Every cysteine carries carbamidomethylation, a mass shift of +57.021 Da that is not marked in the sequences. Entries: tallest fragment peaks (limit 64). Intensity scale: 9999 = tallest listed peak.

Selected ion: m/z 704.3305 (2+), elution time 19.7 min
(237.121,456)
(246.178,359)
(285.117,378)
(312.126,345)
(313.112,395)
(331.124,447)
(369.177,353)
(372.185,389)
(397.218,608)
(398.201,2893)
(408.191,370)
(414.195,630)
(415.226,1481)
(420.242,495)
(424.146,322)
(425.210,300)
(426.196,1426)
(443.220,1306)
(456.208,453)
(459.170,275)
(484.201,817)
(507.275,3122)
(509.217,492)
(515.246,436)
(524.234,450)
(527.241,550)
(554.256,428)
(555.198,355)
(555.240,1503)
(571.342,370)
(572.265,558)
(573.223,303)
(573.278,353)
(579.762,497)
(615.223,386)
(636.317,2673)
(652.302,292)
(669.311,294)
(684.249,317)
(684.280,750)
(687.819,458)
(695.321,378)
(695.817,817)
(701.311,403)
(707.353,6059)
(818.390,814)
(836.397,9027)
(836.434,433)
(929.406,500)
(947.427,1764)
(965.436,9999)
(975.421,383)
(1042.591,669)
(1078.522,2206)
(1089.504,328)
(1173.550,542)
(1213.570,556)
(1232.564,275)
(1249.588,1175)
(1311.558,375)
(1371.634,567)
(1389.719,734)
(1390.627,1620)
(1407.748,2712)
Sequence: ASGNLEEAESSSVK
Conf.: secure
Alternative assignments: none found
Mods: none
Share of listed intensity explained: 69%
Neutral mass: 1406.646 Da
Annotation:
  246.178 y2
  312.126 b4-H2O
  313.112 b4-NH3
  372.185 internal-SGNL
  414.195 internal-GNLE
  415.226 a5
  420.242 y4
  425.210 b5-H2O
  426.196 b5-NH3
  443.220 b5
  459.170 internal-EEAE
  507.275 y5
  554.256 b6-H2O
  555.240 b6-NH3
  572.265 b6
  636.317 y6
  684.280 b7-NH3
  695.321 precursor-H2O 2+
  695.817 precursor-NH3 2+
  701.311 b7
  707.353 y7
  818.390 y8-H2O
  836.397 y8
  947.427 y9-H2O
  965.436 y9
  1078.522 y10
  1232.564 y12-NH3
  1249.588 y12

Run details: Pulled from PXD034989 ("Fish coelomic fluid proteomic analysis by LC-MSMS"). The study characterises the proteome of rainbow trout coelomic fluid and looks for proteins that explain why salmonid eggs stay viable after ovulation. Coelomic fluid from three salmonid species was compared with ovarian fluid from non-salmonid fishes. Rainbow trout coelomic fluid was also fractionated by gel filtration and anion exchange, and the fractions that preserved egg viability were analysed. The peptides come from proteins digested with trypsin. Recorded on timsTOF Pro.